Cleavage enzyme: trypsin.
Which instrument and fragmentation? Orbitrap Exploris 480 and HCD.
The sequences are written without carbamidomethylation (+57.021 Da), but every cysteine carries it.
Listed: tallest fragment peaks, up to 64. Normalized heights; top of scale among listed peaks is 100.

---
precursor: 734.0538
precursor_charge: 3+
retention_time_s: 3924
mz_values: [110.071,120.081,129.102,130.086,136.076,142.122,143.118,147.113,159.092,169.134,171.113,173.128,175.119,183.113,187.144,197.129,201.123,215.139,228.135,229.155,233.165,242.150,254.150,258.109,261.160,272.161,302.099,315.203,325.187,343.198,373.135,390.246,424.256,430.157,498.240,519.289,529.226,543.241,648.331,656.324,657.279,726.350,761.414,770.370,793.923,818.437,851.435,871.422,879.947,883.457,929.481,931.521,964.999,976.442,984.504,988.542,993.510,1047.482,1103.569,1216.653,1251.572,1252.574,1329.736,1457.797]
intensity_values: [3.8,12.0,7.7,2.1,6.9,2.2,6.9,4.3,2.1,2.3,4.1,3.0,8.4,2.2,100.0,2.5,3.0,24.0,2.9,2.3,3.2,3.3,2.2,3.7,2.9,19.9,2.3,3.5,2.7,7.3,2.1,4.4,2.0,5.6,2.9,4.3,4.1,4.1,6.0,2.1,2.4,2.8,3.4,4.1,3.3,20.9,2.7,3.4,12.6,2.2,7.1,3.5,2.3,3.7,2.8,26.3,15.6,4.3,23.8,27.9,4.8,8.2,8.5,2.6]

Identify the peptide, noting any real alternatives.
TLGAVGDEQILDGLGLEESKR
Probability correct: 99%
Alternatives: -

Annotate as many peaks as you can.
a2: 187.144
y11: 1216.653
y9: 988.542
b2: 215.139
y10: 1103.569
y7: 818.437
b3: 272.161
y19++: 993.510
y16++: 879.947
y12: 1329.736
y1: 175.119
b4: 343.198
y17++: 929.481
internal-LG-CO: 143.118
y5: 648.331
internal-GDEQ: 430.157
y3: 390.246
y4: 519.289
internal-LG: 171.113
internal-EQ: 258.109
a4: 315.203
y8: 931.521
y6: 761.414
b9: 871.422
y14++: 793.923
internal-QI: 242.150
internal-GAV: 228.135
b10: 984.504
b4-H2O: 325.187
y15++: 851.435
y13: 1457.797
b2-H2O: 197.129
internal-GDE: 302.099
y18++: 964.999
b3-H2O: 254.150
internal-DEQ: 373.135
b5-H2O: 424.256

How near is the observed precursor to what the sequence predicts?
From the calculated m/z, 734.0534, an error of +0.6 ppm follows.